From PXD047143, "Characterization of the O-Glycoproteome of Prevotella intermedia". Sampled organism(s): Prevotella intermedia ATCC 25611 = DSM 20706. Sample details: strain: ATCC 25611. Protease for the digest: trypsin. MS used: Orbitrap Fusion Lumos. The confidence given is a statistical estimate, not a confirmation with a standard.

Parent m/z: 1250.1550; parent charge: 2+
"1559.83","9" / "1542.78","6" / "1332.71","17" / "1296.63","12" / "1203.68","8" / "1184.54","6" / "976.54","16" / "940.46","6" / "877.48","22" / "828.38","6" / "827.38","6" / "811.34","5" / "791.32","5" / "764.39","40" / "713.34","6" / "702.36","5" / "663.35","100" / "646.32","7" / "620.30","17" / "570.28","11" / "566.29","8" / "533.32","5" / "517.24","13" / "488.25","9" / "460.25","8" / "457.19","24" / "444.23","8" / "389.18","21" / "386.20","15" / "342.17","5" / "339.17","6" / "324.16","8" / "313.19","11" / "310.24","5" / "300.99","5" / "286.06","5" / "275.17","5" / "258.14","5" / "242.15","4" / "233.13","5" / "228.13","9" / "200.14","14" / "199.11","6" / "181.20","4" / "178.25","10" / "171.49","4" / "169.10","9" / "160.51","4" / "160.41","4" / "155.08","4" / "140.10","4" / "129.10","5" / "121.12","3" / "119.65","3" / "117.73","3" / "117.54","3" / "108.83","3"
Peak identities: no assignments
ID: unidentified
Neutral mass: 2498.295 Da